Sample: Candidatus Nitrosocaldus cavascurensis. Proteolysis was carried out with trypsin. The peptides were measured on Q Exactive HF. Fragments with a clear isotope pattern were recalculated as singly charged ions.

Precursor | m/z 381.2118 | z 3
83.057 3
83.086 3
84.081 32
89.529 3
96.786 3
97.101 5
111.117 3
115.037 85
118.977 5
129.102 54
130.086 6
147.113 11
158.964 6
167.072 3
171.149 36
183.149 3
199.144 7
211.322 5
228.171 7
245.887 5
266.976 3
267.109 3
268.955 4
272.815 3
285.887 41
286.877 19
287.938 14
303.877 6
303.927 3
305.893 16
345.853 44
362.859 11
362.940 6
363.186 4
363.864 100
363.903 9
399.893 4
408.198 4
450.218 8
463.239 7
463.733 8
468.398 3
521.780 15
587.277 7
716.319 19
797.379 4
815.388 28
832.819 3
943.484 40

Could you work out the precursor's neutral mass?
Multiplying (m/z − 1.00728) by 3 gives a neutral mass of 1140.614 Da.

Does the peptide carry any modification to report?
No, none to report.

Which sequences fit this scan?
VVKVEHSSEK
How sure: almost certain, 99%

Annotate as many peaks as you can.
y1-H2O (129.10); y8 (943.48); a2 (171.15); imm(K-NH3) (84.08); y7 (815.39); y6 (716.32); y9++ (521.78); y1 (147.11); y4 (450.22); y8-NH3++ (463.73); y8-H2O++ (463.24); b2 (199.14); y5 (587.28); y1-NH3 (130.09); y3 (363.19); y7-H2O (797.38); y7++ (408.20)

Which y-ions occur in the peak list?
y1, y3, y4, y5, y6, y7, y8 and y9.

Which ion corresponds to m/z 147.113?
What appears at m/z 147.113 is y1, namely the last residue (K), charge 1+.

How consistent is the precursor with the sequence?
Theoretical m/z = 381.2119, thus error = -0.3 ppm.

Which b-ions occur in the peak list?
b2.